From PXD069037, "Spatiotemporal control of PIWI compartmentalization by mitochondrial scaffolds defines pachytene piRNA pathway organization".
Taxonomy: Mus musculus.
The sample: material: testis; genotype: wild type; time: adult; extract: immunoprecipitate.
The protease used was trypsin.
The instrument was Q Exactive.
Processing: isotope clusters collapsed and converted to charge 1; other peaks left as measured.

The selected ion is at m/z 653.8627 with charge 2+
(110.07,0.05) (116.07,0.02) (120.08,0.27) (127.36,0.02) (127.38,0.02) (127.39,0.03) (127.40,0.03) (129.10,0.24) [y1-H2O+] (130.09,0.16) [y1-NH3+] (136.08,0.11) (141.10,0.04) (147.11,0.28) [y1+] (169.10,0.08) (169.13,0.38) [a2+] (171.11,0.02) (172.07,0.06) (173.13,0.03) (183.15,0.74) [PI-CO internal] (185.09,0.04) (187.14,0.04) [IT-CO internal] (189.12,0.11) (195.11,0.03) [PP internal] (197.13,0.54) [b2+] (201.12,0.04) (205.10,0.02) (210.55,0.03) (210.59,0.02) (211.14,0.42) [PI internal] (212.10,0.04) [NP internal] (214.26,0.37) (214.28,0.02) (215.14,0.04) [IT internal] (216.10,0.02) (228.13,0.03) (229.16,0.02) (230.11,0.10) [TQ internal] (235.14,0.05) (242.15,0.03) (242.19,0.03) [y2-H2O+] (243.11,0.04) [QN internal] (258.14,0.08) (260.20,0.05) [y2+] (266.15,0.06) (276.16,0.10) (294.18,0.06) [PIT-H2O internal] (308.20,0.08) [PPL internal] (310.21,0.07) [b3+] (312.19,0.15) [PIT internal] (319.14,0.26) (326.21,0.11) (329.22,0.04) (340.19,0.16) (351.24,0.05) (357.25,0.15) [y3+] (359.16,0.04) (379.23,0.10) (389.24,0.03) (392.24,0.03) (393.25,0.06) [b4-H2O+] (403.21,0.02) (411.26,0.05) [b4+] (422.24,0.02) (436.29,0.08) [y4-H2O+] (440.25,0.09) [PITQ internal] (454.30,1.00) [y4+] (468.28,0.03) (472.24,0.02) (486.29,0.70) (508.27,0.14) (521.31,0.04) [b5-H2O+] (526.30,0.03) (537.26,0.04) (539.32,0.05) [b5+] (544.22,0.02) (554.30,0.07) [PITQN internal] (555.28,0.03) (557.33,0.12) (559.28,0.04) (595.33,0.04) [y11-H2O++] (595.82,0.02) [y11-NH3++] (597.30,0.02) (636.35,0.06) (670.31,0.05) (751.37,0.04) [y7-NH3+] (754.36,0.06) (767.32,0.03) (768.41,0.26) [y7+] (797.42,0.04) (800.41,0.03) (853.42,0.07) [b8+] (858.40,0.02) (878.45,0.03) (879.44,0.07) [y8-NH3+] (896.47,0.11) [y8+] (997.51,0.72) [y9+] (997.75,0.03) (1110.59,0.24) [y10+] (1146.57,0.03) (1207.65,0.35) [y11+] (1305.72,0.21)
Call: VPITQNPCPPLK
Est. probability: 99%
Modifications: none
Elemental formula: C59H99N15O16S
Precursor error: -0.5 ppm
Explained intensity: 61%
Backbone bonds with an ion: 9 of 11
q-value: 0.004
Observed mass: 1305.711 Da